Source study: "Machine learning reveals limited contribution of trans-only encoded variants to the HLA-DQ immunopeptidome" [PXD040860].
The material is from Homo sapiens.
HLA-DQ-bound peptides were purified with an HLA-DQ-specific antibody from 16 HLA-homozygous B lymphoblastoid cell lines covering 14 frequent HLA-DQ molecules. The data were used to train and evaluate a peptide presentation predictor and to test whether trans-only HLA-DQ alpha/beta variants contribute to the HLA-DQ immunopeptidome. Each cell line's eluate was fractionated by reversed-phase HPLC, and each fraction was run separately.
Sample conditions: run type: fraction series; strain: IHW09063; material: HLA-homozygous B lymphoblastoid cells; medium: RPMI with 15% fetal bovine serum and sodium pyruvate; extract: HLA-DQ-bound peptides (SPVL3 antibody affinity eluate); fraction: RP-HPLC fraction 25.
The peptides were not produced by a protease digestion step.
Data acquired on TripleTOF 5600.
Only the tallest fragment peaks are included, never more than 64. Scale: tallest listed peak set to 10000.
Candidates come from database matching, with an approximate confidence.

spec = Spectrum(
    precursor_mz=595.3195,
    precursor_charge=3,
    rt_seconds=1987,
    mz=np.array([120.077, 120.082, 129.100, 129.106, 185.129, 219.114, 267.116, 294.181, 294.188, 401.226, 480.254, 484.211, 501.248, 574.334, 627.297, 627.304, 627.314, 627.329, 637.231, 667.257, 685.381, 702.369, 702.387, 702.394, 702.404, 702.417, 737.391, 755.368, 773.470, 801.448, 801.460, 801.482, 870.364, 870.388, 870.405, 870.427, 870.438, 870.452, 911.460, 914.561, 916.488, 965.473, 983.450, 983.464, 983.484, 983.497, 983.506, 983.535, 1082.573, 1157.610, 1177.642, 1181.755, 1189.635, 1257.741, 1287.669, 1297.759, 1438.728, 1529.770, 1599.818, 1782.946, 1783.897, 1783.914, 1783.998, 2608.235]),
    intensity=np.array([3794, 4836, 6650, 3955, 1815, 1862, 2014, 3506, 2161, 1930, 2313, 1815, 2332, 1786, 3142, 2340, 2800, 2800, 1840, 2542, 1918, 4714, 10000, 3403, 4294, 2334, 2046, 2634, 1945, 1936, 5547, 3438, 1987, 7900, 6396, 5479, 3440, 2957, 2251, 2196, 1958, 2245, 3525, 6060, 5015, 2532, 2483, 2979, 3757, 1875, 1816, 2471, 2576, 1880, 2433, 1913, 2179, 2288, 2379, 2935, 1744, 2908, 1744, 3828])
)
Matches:
1. LAKFNQVLDQFGEKF (99%)
Modifications: none | Calculated monoisotopic mass: 1782.9305 Da | Explained intensity: 26% | Cleavages seen: 9 of 14 | From protein: 26S proteasome non-ATPase regulatory subunit 3 (PSMD3, O43242) | Organism: Homo sapiens | Neutral mass: 1782.937 Da | Stretches of unproven order: L1-A2, K3-N5, G12-E13, K14-F15
Peak assignments: 294.181 -> y2, 480.254 -> y4, 627.314 -> y5, 755.368 -> y6, 870.405 -> y7, 983.484 -> y8, 1599.818 -> y13, 185.129 -> b2, 574.334 -> b5, 702.394 -> b6, 801.460 -> b7, 914.561 -> b8, 965.473 -> y8-H2O, 1287.669 -> b11-NH3, 773.470 -> a7, 120.082 -> imm(F)